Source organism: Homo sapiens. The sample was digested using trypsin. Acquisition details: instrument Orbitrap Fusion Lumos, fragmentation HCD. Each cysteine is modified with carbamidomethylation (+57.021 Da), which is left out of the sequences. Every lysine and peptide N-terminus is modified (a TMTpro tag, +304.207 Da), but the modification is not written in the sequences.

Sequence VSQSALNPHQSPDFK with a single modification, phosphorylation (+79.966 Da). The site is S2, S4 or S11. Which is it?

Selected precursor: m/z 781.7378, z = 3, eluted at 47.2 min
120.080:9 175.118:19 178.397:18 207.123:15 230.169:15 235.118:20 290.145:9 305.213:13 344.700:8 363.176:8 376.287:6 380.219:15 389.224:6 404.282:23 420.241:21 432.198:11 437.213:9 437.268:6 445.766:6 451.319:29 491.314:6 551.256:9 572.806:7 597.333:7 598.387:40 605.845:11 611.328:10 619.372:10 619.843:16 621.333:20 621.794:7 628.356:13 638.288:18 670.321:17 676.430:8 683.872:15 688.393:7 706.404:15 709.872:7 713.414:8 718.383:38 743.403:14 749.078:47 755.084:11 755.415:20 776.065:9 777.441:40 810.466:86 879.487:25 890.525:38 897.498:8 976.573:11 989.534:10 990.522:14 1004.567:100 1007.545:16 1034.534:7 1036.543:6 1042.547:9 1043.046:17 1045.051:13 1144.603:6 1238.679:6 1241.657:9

The residue carrying it is S11: VSQSALNPHQS(+79.97)PDFK. S11, not S4, is consistent with b5 at 777.441, b6 at 890.525 and b7 at 1004.567. The site that agrees with b5 at 777.441, b6 at 890.525 and b7 at 1004.567 is S11 and not S2.

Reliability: secure, 99%
Peak identities: 451.319 = y1, 598.387 = y2, 713.414 = y3, 810.466 = y4, 621.794 = y7^2, 670.321 = y8^2, 404.282 = b1, 491.314 = b2, 619.372 = b3, 706.404 = b4, 777.441 = b5, 890.525 = b6, 1004.567 = b7, 1238.679 = b9, 619.843 = b9^2, 683.872 = b10^2, 879.487 = y5-H3PO4, 1007.545 = y6-H3PO4, 1144.603 = y7-H3PO4, 572.806 = y7-H3PO4^2, 1241.657 = y8-H3PO4, 621.333 = y8-H3PO4^2, 688.393 = b4-H2O, 611.328 = b9-NH3^2, 718.383 = b11-H3PO4^2, 376.287 = a1, 976.573 = a7, 749.078 = parent-H3PO4^3, 776.065 = parent-NH3^3, 207.123 = internal PH-CO, 235.118 = internal PH, 363.176 = internal PHQ, 120.080 = imm. F, 305.213 = whole tag